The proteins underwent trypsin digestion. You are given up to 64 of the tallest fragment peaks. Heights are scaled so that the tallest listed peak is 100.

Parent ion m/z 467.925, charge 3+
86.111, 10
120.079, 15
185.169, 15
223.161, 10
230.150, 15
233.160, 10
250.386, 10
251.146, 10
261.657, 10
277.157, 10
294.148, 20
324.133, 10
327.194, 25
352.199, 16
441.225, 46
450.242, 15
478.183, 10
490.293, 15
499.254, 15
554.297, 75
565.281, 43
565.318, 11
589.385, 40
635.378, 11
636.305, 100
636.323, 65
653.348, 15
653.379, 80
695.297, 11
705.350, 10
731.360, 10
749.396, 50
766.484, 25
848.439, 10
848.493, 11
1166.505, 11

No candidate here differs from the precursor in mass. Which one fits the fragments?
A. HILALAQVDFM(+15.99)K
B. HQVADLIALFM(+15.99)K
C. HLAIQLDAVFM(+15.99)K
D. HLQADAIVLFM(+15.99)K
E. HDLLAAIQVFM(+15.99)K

D, that is, HLQADAIVLFM(+15.99)K. Matching the b and y ions to the spectrum gives 3 for A, 4 for B, 3 for C, 12 for D and 2 for E.

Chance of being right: 99%
Peak annotations:
294.148 → y2
441.225 → y3
554.297 → y4
653.379 → y5
327.194 → y5++
766.484 → y6
251.146 → b2
450.242 → b4
565.281 → b5
636.305 → b6
749.396 → b7
848.439 → b8
230.150 → y2-CH4SO
636.323 → y5-NH3
731.360 → b7-H2O
223.161 → a2
120.079 → Imm-F